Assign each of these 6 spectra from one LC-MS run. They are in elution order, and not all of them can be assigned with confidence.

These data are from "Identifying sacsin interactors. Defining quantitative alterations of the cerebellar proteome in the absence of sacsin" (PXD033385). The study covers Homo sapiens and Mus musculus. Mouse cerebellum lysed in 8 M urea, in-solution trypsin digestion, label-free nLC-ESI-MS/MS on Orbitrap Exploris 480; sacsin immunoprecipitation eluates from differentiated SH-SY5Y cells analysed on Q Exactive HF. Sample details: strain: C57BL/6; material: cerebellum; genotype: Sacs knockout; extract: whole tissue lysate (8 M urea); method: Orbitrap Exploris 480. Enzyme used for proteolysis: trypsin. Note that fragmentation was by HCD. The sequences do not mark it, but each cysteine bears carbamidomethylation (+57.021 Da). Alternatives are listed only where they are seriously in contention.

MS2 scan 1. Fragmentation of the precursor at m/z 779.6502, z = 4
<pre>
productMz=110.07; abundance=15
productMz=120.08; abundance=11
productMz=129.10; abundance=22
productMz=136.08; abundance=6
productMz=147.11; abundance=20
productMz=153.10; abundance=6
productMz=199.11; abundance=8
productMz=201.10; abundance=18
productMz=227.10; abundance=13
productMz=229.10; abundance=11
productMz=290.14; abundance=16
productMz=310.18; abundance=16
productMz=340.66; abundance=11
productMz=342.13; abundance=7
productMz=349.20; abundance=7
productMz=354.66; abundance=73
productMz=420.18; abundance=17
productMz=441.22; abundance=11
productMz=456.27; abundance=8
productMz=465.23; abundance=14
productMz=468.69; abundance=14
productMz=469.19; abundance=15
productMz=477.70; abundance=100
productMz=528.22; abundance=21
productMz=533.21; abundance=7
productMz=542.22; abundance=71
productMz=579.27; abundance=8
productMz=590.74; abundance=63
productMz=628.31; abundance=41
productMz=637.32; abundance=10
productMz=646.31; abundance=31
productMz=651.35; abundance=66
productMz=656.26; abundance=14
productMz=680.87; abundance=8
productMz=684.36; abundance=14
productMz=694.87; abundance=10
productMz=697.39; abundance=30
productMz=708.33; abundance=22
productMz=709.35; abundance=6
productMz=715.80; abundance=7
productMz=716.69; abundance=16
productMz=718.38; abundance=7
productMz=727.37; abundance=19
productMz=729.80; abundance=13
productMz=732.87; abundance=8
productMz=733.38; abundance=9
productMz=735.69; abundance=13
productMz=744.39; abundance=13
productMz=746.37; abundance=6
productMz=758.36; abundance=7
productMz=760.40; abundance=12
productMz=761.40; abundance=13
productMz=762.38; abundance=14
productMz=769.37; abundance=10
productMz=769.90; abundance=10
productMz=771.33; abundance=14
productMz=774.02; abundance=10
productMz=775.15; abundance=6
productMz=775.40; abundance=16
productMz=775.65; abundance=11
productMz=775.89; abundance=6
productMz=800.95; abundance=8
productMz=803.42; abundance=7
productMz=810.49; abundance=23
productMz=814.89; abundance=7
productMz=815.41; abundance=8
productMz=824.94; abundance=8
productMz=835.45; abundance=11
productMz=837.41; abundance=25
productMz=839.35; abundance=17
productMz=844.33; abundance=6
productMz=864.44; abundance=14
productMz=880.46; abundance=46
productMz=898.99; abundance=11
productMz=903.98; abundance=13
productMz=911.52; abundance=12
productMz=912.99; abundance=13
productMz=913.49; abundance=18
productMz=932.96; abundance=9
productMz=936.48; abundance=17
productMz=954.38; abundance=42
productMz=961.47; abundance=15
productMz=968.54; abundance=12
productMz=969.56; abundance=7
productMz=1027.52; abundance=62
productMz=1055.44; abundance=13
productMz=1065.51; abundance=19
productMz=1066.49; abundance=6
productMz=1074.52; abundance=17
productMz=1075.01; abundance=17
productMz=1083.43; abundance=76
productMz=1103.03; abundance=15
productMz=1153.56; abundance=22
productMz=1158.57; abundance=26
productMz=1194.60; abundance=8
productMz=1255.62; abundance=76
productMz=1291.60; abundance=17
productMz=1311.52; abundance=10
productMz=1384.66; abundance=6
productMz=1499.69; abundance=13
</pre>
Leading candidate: RLLEQGITGPEGHVLSHPEEVEAEAVYR, probability 99%
Chemical formula: C136H215N39O45 | Monoisotopic mass: 3114.5734 Da | Bond coverage: 15 of 27
Fragment assignments:
* 637.32 = y5
* 837.41 = y7
* 936.48 = y8
* 1065.51 = y9
* 1291.60 = y11
* 646.31 = y11^2
* 758.36 = y13^2
* 814.89 = y14^2
* 864.44 = y15^2
* 932.96 = y16^2
* 961.47 = y17^2
* 1074.52 = y19^2
* 716.69 = y19^3
* 1103.03 = y20^2
* 735.69 = y20^3
* 1153.56 = y21^2
* 769.37 = y21^3
* 697.39 = b6
* 349.20 = b6^2
* 810.49 = b7
* 911.52 = b8
* 456.27 = b8^2
* 968.54 = b9
* 694.87 = b13^2
* 744.39 = b14^2
* 800.95 = b15^2
* 912.99 = b17^2
* 684.36 = b19^3
* 727.37 = b20^3
* 760.40 = b21^3
* 803.42 = b22^3
* 835.45 = b16-18^2
* 903.98 = b17-18^2
* 775.15 = parent-18^4
* 775.40 = parent-17^4
* 110.07 = Imm-H
* 136.08 = Imm-Y
* 775.65 = parent-17^4 M+1
* 913.49 = b17^2 M+1

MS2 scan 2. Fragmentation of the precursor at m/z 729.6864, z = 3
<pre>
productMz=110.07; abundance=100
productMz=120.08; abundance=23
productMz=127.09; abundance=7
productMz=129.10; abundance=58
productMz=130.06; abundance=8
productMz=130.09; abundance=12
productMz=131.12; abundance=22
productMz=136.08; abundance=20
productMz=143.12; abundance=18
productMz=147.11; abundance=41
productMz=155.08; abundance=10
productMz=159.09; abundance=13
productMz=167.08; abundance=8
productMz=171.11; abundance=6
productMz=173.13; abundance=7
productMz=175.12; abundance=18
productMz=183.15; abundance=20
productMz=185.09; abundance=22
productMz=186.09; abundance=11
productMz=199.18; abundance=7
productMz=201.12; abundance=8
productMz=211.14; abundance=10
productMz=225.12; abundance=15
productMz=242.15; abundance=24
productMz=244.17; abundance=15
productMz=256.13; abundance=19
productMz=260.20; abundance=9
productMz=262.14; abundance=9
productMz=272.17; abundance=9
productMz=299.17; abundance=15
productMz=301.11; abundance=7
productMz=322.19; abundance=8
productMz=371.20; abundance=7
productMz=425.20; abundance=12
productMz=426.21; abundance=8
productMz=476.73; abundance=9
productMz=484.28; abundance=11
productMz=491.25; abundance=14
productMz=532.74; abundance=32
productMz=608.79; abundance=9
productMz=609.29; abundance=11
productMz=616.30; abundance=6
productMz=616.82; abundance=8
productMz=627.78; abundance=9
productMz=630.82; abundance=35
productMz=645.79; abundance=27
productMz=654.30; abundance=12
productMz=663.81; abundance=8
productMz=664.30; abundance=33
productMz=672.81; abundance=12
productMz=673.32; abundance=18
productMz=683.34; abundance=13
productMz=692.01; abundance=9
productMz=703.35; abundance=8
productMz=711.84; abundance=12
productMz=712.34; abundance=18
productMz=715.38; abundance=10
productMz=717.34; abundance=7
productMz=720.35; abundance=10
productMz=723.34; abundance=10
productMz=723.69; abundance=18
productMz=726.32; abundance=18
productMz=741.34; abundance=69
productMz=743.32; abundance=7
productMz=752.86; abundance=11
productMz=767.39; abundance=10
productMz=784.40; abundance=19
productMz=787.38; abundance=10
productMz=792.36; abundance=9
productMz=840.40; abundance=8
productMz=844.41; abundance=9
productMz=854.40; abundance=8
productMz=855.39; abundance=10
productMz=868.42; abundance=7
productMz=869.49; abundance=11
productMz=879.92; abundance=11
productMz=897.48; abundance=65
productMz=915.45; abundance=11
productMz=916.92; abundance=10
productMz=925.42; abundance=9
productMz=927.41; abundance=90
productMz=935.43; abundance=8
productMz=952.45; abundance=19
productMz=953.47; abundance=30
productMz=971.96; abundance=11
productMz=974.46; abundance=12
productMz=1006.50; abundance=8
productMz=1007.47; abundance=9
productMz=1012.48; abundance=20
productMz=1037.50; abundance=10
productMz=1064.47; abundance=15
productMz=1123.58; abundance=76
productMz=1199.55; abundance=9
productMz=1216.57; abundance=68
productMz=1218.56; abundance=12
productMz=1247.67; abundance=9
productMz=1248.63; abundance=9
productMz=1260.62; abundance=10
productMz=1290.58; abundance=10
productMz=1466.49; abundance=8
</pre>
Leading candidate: [+42.0106]-AAAVGRDTLPEHWSYGVCR, probability 99%
Chemical formula: C95H143N29O29S | Monoisotopic mass: 2186.0327 Da | Bond coverage: 13 of 18
Fragment assignments:
* 175.12 = y1
* 491.25 = y4
* 654.30 = y5
* 741.34 = y6
* 927.41 = y7
* 1064.47 = y8
* 532.74 = y8^2
* 1290.58 = y10
* 645.79 = y10^2
* 752.86 = y12^2
* 916.92 = y15^2
* 1037.50 = y18^2
* 185.09 = b2
* 256.13 = b3
* 683.34 = b7
* 784.40 = b8
* 897.48 = b9
* 1123.58 = b11
* 1260.62 = b12
* 630.82 = b12^2
* 767.39 = b14^2
* 723.34 = y6-18
* 167.08 = b2-18
* 840.40 = b15-17^2
* 868.42 = b16-18^2
* 869.49 = a9
* 723.69 = parent-18^3
* 143.12 = internal AV-28
* 171.11 = internal AV
* 183.15 = internal LP-28
* 211.14 = internal LP
* 242.15 = internal AAV
* 299.17 = internal AAVG
* 110.07 = Imm-H
* 136.08 = Imm-Y
* 159.09 = Imm-W

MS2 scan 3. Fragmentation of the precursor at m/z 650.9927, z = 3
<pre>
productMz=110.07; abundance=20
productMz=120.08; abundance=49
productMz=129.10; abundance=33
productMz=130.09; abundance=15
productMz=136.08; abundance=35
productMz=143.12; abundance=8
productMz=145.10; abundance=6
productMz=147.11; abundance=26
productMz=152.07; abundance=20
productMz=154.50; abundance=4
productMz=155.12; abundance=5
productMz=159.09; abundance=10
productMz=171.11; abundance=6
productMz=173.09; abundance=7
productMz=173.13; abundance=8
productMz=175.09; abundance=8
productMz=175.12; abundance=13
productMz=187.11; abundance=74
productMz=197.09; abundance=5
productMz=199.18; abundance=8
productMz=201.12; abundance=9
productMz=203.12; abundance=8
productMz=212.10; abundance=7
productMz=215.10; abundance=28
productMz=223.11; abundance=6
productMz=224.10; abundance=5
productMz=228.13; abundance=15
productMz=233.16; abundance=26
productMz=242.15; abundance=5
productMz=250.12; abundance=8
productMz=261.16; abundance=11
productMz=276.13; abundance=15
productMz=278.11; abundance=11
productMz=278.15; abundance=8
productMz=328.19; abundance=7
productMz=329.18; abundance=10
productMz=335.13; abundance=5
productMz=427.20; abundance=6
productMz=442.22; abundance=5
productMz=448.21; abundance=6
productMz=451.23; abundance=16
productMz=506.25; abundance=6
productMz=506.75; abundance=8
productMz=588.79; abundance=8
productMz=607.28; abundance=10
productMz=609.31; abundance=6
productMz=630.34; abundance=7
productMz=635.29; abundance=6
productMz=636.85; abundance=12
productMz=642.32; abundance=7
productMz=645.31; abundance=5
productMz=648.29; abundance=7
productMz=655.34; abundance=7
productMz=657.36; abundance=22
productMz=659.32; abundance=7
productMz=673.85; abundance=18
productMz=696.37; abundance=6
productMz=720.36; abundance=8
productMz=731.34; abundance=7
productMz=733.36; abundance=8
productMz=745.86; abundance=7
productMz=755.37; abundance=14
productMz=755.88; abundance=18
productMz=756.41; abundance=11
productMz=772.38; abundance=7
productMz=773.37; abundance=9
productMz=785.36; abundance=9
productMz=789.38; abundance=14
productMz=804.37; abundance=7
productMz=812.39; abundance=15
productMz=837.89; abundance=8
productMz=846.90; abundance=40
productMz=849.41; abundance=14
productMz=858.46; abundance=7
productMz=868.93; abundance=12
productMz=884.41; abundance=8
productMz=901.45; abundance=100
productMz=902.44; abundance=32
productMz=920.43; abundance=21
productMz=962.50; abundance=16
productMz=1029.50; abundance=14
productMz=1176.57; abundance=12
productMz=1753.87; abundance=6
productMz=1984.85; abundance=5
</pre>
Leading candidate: DVLNYGLFQPASNGRDGK, probability 99%
Chemical formula: C85H131N25O28 | Monoisotopic mass: 1949.9595 Da | Bond coverage: 9 of 17
Fragment assignments:
* 147.11 = y1
* 733.36 = y7
* 901.45 = y9
* 451.23 = y9^2
* 1029.50 = y10
* 1176.57 = y11
* 588.79 = y11^2
* 673.85 = y13^2
* 755.37 = y14^2
* 812.39 = y15^2
* 868.93 = y16^2
* 215.10 = b2
* 328.19 = b3
* 442.22 = b4
* 129.10 = y1-18
* 130.09 = y1-17
* 884.41 = y9-17
* 506.25 = y10-18^2
* 506.75 = y10-17^2
* 197.09 = b2-18
* 187.11 = a2
* 645.31 = parent-17^3
* 143.12 = internal GL-28
* 171.11 = internal GL
* 228.13 = internal LN
* 250.12 = internal NY-28
* 276.13 = internal FQ
* 278.11 = internal NY
* 335.13 = internal NYG
* 120.08 = Imm-F
* 136.08 = Imm-Y
* 755.88 = y14^2 M+1

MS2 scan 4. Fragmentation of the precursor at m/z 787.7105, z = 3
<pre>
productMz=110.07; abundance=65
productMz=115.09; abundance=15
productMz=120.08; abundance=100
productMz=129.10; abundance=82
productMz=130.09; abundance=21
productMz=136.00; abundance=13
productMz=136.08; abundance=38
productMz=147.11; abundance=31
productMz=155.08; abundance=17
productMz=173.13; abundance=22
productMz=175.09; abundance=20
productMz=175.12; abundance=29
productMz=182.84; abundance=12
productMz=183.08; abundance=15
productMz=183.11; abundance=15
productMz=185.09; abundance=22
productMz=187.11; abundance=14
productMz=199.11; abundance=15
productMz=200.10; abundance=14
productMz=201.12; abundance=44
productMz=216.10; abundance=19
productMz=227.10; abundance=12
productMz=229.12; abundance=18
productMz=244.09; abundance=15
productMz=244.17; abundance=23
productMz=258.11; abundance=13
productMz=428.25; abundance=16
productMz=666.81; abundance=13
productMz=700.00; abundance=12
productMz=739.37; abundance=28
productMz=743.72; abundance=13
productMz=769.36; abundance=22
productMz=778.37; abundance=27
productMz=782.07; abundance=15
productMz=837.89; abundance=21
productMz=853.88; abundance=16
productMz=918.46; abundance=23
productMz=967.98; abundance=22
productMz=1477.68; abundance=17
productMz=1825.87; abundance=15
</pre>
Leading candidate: unknown

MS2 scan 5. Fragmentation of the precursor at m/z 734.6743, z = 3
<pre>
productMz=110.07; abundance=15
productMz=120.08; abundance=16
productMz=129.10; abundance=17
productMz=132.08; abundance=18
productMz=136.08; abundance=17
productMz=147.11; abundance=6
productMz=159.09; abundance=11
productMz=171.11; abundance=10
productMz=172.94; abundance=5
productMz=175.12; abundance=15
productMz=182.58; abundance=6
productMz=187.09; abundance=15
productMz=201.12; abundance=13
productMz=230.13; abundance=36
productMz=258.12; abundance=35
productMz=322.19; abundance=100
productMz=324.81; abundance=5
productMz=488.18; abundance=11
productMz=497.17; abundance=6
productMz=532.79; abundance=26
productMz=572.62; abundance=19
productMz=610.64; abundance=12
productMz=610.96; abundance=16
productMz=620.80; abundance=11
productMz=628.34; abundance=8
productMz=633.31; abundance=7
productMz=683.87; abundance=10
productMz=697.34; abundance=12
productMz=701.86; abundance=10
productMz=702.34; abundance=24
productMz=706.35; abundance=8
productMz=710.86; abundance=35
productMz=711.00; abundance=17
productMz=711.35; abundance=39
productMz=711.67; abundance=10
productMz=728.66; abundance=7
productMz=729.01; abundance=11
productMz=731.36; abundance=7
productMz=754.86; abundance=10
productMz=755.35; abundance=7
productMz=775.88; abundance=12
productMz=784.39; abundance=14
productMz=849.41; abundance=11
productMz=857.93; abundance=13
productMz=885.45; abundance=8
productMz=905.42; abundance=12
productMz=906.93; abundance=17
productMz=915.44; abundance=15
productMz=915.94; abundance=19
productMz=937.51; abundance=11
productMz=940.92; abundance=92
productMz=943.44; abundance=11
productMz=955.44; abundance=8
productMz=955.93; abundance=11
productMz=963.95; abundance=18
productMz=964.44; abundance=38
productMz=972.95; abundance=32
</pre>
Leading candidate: AWDDFFPGSDRFARPDFR, probability 90%
Chemical formula: C102H136N28O28 | Monoisotopic mass: 2201.0079 Da | Bond coverage: 9 of 17
Fragment assignments:
* 175.12 = y1
* 322.19 = y2
* 532.79 = y8^2
* 710.86 = y12^2
* 784.39 = y13^2
* 857.93 = y14^2
* 915.44 = y15^2
* 972.95 = y16^2
* 711.00 = y17^3
* 258.12 = b2
* 488.18 = b4
* 940.92 = b16^2
* 701.86 = y12-18^2
* 702.34 = y12-17^2
* 775.88 = y13-17^2
* 849.41 = y14-17^2
* 906.93 = y15-17^2
* 963.95 = y16-18^2
* 964.44 = y16-17^2
* 230.13 = a2
* 729.01 = parent-17^3
* 120.08 = Imm-F
* 159.09 = Imm-W
* 915.94 = y15^2 M+1

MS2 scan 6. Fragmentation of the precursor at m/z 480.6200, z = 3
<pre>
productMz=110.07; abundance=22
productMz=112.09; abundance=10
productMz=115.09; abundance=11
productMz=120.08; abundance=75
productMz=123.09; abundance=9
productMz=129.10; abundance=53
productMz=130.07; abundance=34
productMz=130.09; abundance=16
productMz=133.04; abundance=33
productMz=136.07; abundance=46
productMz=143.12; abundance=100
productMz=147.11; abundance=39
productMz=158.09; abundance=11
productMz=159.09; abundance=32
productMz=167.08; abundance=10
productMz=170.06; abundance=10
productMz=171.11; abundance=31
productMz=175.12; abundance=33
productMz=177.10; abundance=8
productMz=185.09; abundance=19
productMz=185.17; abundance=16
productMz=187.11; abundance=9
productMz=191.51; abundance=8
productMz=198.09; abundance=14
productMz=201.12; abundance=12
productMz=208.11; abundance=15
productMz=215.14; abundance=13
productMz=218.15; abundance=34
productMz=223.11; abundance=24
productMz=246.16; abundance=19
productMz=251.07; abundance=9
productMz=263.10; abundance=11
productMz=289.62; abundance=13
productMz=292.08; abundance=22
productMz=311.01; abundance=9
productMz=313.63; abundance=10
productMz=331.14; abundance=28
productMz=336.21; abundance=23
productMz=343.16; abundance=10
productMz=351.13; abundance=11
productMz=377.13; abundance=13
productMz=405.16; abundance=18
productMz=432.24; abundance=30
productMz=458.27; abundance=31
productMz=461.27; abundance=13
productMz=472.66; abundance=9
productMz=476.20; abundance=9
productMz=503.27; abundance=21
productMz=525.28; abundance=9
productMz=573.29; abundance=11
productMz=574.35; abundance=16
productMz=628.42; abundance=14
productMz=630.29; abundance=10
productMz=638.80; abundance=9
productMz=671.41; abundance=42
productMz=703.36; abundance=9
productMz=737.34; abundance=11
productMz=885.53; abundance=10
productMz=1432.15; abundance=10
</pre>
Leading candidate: DGVAVITLPLGGSIK, probability 90%
Chemical formula: C65H114N16O20 | Monoisotopic mass: 1438.8395 Da | Bond coverage: 5 of 14
Fragment assignments:
* 147.11 = y1
* 461.27 = y5
* 574.35 = y6
* 671.41 = y7
* 336.21 = y7^2
* 343.16 = b4
* 129.10 = y1-18
* 130.09 = y1-17